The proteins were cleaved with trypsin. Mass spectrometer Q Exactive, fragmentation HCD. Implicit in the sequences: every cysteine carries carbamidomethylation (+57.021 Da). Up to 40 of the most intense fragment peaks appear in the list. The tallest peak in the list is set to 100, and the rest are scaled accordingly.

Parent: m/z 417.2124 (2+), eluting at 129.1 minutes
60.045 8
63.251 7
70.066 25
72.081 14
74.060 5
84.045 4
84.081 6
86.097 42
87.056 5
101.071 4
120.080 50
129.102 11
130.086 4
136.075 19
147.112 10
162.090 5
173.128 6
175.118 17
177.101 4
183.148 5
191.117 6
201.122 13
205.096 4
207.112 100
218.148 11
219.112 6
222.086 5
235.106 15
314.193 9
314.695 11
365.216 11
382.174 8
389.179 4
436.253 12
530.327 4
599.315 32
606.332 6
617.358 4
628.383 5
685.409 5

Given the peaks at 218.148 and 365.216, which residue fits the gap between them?
The spacing of 147.068 matches phenylalanine (F), whose residue mass is 147.068.

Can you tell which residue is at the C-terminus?
The residue is lysine (K).

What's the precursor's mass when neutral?
The expression (m/z − 1.00728) × 2 evaluates to 832.410 Da.

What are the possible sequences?
SFYAFAK
Reliability: 0.99

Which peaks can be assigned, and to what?
a2 = 207.112, immonium F = 120.080, y5 = 599.315, immonium Y = 136.075, b2 = 235.106, y2-NH3 = 201.122, y4 = 436.253, y2 = 218.148, y1-H2O = 129.102, y3 = 365.216, y1 = 147.112, int(FYA) = 382.174, a1 = 60.045, immonium K-NH3 = 84.081, int(AF-CO) = 191.117, int(AF) = 219.112, y1-NH3 = 130.086

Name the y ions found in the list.
y1, y2, y3, y4 and y5.

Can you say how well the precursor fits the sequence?
The calculated m/z is 417.2132, so the error is -2.0 ppm.